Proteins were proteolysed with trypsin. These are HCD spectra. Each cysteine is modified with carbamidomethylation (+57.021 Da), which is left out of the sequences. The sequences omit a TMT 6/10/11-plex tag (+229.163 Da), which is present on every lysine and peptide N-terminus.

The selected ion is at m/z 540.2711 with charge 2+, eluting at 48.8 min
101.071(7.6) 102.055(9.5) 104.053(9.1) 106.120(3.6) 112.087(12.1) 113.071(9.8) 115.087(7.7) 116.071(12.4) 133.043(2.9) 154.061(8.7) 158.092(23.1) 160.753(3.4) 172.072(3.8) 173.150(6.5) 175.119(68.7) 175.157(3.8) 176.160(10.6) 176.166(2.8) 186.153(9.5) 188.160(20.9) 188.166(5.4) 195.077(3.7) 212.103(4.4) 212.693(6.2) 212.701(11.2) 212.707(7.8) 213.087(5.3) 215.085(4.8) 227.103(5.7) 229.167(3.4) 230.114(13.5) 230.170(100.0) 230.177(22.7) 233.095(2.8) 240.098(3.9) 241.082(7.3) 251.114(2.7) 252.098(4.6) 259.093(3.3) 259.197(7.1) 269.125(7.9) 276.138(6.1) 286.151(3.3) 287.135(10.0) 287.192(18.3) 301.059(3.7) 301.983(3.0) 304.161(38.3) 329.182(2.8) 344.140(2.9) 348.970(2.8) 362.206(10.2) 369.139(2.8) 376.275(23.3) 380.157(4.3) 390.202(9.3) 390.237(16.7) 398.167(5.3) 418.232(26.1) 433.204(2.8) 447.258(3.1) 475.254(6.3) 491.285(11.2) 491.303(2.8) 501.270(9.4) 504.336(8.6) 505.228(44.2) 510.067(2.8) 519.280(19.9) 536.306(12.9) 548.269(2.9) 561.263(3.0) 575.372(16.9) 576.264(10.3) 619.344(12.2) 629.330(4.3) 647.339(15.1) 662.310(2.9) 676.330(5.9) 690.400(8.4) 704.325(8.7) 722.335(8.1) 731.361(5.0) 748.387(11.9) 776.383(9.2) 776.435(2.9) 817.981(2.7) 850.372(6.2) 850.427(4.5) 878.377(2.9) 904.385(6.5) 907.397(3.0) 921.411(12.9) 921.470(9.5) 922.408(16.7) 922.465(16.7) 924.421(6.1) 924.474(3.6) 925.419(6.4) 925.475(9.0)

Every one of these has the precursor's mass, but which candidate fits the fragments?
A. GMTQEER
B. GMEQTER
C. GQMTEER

Select A (GMTQEER).

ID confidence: 99%
What each peak is: intact tag 230.17, y1 175.12, y2 304.16, b2 418.23, y1-NH3 158.09, b3 519.28, b1 287.19, a2 390.24, b4 647.34, a4 619.34, immonium R-NH3 112.09, a5 748.39, a3 491.29, y2-NH3 287.14, immonium E 102.06, b3-H2O 501.27, b5 776.38, immonium M 104.05, immonium Q 101.07, a1 259.20, b4-H2O 629.33, y2-H2O 286.15, y4 561.26, y5 662.31, y3 433.20